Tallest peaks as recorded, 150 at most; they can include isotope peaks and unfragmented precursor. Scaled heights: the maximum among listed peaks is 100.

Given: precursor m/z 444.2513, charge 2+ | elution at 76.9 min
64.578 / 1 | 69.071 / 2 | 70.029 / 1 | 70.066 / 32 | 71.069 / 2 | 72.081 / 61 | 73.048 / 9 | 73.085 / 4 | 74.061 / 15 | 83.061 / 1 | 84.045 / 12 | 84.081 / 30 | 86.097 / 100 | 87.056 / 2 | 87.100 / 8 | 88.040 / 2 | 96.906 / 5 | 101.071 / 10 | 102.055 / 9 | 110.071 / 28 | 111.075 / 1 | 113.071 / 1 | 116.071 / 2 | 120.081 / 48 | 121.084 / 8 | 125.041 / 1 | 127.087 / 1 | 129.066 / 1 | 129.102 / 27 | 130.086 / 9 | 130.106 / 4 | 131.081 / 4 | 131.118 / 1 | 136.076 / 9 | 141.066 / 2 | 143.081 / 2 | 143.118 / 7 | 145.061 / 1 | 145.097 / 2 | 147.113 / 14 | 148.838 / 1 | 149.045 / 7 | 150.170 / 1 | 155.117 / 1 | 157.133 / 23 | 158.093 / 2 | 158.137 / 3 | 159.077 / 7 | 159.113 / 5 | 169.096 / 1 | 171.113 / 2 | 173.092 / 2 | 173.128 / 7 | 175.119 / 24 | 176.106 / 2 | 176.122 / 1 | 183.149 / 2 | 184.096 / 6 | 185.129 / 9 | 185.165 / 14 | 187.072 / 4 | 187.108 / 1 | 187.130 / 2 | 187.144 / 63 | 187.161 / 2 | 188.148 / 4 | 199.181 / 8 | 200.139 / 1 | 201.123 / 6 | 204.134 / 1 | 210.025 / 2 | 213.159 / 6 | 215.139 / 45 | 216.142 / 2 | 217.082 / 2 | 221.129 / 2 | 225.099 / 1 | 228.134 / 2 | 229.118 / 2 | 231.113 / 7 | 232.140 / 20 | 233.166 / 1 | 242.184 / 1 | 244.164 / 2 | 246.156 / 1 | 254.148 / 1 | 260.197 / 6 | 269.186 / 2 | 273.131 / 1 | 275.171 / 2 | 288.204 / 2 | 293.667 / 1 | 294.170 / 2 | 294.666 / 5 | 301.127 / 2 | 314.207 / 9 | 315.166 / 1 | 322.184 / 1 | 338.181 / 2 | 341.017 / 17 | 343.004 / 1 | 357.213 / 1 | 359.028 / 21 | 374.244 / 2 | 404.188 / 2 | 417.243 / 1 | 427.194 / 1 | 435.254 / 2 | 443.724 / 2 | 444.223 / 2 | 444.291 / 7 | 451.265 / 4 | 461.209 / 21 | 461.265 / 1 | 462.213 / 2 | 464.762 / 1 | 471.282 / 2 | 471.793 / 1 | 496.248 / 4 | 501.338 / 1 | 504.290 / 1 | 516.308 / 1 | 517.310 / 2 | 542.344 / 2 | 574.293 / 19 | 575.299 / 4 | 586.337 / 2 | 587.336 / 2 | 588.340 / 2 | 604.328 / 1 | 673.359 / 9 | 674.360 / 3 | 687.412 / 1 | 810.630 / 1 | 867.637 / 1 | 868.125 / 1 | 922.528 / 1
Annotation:
* 175.119 = y1+
* 232.140 = y2+
* 404.188 = y4+
* 461.209 = y5+
* 574.293 = y6+
* 673.359 = y7+
* 215.139 = b2+
* 314.207 = b3+
* 158.093 = y1-NH3+
* 74.061 = a1+
* 187.144 = a2+
* 143.118 = internal LG-CO
* 171.113 = internal LG
* 185.165 = internal LV-CO
* 213.159 = internal LV
* 228.134 = internal LGG
* 72.081 = Imm-V
* 86.097 = Imm-L/I
* 88.040 = Imm-D
* 73.085 = Imm-V isotope
* 87.100 = Imm-L/I isotope
* 176.122 = y1+ isotope
* 188.148 = a2+ isotope
* 216.142 = b2+ isotope
* 462.213 = y5+ isotope
* 575.299 = y6+ isotope
* 674.360 = y7+ isotope
Best match: TLVLGGDGR, very high
PTMs: none; Monoisotopic mass: 886.4872 Da; Precursor mass error: +0.9 ppm; Explained intensity: 46%; Cleavages seen: 6 of 8; Neutral mass: 886.488 Da

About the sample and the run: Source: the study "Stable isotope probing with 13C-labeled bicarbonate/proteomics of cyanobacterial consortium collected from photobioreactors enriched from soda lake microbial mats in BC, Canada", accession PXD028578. Experimental condition: organism: cyanobacterial consortium (Candidatus Phormidium alkaliphilum with heterotrophic bacteria); material: cell pellet; treatment: 13C-bicarbonate (2% 13C); setting: stirred photobioreactor, 16:8 h light:dark. Cleaved with trypsin. Setup: Q Exactive, HCD.